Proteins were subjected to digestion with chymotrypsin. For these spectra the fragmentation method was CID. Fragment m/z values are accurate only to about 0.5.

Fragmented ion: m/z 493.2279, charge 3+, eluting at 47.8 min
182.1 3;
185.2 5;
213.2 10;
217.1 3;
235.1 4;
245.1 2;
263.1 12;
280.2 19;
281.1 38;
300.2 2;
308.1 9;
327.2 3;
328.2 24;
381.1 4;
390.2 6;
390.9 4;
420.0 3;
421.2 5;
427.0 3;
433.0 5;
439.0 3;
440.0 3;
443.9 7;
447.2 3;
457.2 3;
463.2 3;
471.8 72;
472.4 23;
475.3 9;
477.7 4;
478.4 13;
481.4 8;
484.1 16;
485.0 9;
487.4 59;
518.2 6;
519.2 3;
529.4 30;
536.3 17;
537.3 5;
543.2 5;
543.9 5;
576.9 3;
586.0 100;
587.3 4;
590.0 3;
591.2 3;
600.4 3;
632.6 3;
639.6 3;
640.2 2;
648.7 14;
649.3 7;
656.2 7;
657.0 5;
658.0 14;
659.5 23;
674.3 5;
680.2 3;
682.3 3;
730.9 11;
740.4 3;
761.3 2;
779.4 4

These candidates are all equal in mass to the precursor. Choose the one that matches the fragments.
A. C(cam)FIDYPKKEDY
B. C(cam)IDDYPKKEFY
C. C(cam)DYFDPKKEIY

The answer is C(cam)FIDYPKKEDY, option A.

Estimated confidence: 0.99
Ion assignments: 182.1 [y1], 280.2 [a2], 308.1 [b2], 421.2 [b3], 471.8 [y7^2], 487.4 [precursor-H2O^3], 529.4 [y8^2], 536.3 [b4 or y4-H2O], 586.0 [y9^2], 648.7 [b10^2], 659.5 [y10^2], 682.3 [y5], 779.4 [y6]